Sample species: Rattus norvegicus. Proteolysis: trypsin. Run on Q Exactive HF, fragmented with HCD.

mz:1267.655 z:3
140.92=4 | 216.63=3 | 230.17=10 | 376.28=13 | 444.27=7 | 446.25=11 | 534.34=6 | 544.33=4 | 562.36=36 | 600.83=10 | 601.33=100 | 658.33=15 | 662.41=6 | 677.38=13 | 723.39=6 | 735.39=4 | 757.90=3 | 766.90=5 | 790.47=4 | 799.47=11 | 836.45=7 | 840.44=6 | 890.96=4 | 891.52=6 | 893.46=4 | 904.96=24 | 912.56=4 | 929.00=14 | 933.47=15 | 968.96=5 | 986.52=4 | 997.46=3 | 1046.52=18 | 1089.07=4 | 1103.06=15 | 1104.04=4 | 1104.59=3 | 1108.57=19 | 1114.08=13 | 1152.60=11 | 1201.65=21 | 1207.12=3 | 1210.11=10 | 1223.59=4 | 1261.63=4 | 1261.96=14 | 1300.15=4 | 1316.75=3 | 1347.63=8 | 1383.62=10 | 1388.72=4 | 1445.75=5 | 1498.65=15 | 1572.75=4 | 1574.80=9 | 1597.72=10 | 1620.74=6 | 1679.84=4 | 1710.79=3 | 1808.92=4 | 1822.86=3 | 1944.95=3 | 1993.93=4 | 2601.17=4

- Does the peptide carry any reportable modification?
  Reportable modification: yes; a TMT 6/10/11-plex tag on the N-terminus, deamidation on N16 and a TMT 6/10/11-plex tag on K30.

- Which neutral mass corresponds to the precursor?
  In daltons, 3799.943, from (m/z − 1.00728) × 3.

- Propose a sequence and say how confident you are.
  [+229.1629]-VDYQTGPIVWGEPGTN[+0.9840]GQHAFYQLIHQGTK[+229.1629] [98%]

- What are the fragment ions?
  230.17 intact tag; 376.28 y1; 444.27 b2; 534.34 y3; 662.41 y4; 735.39 b4; 799.47 y5; 836.45 b5; 893.46 b6; 912.56 y6; 929.00 y14++; 986.52 y15++; 1114.08 y18++; 1207.12 y20++; 1261.63 p-H2O+++; 1261.96 p-NH3+++; 1300.15 y21++; 1316.75 y9; 1388.72 b10; 1445.75 b11; 1574.80 b12; 1944.95 b16

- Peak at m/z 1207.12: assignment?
  At m/z 1207.12 the ion is y20++, which denotes the last 20 residues (GEPGTNGQHAFYQLIHQGTK), charge 2+.

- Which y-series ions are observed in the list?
  y1, y3, y4, y5, y6, y9, y14, y15, y18, y20 and y21.

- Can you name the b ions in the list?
  b2, b4, b5, b6, b10, b11, b12 and b16.

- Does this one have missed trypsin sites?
  There are none.